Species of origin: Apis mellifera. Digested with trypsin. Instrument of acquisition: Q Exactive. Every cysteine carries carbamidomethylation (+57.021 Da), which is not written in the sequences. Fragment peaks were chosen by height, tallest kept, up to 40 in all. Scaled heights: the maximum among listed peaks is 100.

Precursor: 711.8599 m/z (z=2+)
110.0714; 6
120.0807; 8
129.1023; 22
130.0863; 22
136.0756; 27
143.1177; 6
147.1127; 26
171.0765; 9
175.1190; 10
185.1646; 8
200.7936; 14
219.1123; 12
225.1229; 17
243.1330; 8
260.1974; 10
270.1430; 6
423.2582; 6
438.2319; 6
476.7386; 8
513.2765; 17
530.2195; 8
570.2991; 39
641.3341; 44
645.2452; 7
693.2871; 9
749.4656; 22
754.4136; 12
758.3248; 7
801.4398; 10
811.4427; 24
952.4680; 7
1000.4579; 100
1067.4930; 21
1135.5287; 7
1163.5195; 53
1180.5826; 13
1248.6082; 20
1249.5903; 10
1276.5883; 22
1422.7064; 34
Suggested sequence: (ac)-SILDEREDYLK
ID confidence: secure
Also possible: none
PTMs: acetylation on the N-terminus
Monoisotopic mass: 1421.7038 Da
Precursor error: +1.0 ppm
Explained intensity: 60%
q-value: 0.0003
Protein match: Uncharacterized protein LOC724680 isoform X1 (724680, A0A7M7MWM5)
Taxon: Apis mellifera
Order not shown by the fragments: S1-I2, E5-D8
Annotated peaks:
1000.4579 → b8
1163.5195 → b9
1422.7064 → precursor
136.0756 → immonium Y
147.1127 → y1
1276.5883 → b10
130.0863 → y1-NH3
129.1023 → y1-H2O
1067.4930 → y8
1248.6082 → a10
225.1229 → b2-H2O
1180.5826 → y9
260.1974 → y2
530.2195 → internal DERE
476.7386 → y7++
243.1330 → b2
1135.5287 → a9
952.4680 → y7
423.2582 → y3